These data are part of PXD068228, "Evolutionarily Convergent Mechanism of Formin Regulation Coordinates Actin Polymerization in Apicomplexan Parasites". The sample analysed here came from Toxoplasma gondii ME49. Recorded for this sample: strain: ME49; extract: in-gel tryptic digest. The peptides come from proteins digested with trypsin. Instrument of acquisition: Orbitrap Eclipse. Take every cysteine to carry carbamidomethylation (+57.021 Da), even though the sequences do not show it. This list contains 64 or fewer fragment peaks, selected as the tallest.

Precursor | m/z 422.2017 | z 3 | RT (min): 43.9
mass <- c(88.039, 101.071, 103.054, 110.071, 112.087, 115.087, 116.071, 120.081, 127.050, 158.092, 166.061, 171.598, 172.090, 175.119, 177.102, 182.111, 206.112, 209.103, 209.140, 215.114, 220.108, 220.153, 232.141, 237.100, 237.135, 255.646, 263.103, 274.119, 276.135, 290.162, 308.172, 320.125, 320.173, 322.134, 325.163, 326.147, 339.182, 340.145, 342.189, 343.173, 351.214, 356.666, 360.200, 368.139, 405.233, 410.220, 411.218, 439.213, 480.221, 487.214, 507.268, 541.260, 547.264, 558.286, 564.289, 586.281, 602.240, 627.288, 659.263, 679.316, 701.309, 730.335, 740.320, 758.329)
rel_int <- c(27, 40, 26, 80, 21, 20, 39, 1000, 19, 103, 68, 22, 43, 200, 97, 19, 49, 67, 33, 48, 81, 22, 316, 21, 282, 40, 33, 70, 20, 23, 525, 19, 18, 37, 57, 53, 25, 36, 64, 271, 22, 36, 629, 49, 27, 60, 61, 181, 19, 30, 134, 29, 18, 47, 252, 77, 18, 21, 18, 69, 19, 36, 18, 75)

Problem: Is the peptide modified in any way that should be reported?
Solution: No modification to report.

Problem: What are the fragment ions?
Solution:
175.119 → y1 +R
232.141 → y2 +G
360.200 → y3 +Q
507.268 → y4 +F
564.289 → y5 +G
679.316 → y6 +D
237.135 → b2 +VH
308.172 → b3 +A
439.213 → b4 +M
220.108 → b4^2+
586.281 → b5 +F
701.309 → b6 +D
758.329 → b7 +G
158.092 → y1-NH3
215.114 → y2-NH3
342.189 → y3-H2O
343.173 → y3-NH3
172.090 → y3-NH3^2+
547.264 → y5-NH3
290.162 → b3-H2O
740.320 → b7-H2O
209.140 → a2
411.218 → a4
558.286 → a5
730.335 → a7
209.103 → HA internal
263.103 → FD internal
276.135 → FQ internal
320.125 → FDG internal
340.145 → HAM internal
487.214 → HAMF internal
88.039 → D immonium
101.071 → Q immonium
110.071 → H immonium
112.087 → R-NH3 immonium
120.081 → F immonium

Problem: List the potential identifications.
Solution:
1) VHAMFDGFQGR: confident, 99%